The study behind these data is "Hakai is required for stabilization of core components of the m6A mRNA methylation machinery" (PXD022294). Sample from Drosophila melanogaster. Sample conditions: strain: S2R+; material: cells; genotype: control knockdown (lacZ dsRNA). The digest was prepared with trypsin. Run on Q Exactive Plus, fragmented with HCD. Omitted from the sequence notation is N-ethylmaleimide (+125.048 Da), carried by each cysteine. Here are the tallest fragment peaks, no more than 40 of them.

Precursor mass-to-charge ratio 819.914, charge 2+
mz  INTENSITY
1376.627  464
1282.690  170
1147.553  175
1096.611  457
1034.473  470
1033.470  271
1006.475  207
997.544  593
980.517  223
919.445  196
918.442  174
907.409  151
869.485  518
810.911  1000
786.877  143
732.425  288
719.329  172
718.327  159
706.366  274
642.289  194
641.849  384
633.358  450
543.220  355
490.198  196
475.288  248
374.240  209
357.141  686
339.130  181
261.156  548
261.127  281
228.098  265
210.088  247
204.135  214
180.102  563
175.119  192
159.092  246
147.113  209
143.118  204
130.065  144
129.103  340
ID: [+42.0106]-ANEWVQHVSATLGGK (probable)
Share of listed intensity explained: 69%
Bond coverage: 12 of 14
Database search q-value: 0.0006
Source protein: Alanine--tRNA ligase, cytoplasmic (AlaRS, Q9VLM8)
Neutral mass: 1637.813 Da
Residues the ladder does not order: A1-N2, S9-A10
Ions assigned: 147.113 y1+ | 204.135 y2+ | 261.156 y3+ | 374.240 y4+ | 475.288 y5+ | 633.358 y7+ | 732.425 y8+ | 869.485 y9+ | 997.544 y10+ | 1096.611 y11+ | 1282.690 y12+ | 641.849 y12++ | 706.366 y13++ | 228.098 b2+ | 357.141 b3+ | 543.220 b4+ | 642.289 b5+ | 907.409 b7+ | 1006.475 b8+ | 129.103 y1-H2O+ | 980.517 y10-NH3+ | 210.088 b2-H2O+ | 339.130 b3-H2O+ | 810.911 p-H2O++ | 159.092 immonium W